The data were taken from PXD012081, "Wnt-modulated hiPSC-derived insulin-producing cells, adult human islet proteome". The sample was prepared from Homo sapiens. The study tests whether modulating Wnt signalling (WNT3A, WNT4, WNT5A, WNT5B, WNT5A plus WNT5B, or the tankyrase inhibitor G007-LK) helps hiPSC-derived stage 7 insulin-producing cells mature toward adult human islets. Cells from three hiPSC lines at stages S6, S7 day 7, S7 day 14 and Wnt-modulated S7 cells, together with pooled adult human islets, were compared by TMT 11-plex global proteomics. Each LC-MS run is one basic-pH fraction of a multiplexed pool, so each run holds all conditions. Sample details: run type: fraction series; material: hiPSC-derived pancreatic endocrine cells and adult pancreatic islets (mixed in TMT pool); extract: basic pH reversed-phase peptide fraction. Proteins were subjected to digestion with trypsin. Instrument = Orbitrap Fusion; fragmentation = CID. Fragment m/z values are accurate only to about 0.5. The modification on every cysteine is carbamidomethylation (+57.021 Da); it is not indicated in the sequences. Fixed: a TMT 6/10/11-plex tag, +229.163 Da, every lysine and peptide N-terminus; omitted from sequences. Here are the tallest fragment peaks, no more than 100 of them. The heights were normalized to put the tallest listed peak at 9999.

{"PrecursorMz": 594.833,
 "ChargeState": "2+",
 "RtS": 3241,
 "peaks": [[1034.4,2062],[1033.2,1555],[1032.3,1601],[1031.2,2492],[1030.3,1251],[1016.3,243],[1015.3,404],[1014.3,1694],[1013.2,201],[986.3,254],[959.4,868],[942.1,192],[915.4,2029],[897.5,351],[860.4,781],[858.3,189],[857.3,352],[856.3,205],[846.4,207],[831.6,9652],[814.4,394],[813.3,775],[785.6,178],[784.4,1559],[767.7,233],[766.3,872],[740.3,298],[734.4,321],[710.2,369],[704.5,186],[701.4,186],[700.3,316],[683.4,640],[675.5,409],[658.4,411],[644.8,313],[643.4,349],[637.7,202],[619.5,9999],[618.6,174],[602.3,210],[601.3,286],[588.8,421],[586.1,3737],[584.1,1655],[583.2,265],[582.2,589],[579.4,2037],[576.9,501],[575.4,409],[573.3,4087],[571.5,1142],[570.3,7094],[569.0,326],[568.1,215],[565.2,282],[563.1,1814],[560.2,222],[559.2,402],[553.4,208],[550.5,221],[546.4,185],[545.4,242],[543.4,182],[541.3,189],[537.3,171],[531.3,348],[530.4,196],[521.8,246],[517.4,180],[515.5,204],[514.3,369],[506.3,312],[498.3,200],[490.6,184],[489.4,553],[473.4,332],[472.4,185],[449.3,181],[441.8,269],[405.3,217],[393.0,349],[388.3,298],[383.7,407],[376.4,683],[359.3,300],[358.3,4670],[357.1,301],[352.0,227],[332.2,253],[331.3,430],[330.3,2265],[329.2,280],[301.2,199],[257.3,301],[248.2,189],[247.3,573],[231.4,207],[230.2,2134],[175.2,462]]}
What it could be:
1. QPDLTMVR, firm, 99%
Modifications: only the fixed ones | Molecular formula: C48[13C]4H90N13[15N]O15S | Bond coverage: 7 of 7 | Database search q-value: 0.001 | From protein: Gigaxonin (GAN, Q9H2C0) | Organism: Homo sapiens | Precursor neutral mass: 1187.651 Da
Peak identities: 175.2 -> y1, 257.3 -> y2-NH3, 330.3 -> a1, 358.3 -> b1, 359.3 -> b1 13C, 388.3 -> y3-NH3, 405.3 -> y3, 506.3 -> y4, 553.4 -> b3-NH3, 570.3 -> b3, 571.5 -> b3 13C, 586.1 -> p-H2O^2+, 601.3 -> y5-H2O, 619.5 -> y5, 683.4 -> b4, 734.4 -> y6, 766.3 -> b5-H2O, 784.4 -> b5, 785.6 -> b5 13C, 831.6 -> y7, 897.5 -> b6-H2O, 915.4 -> b6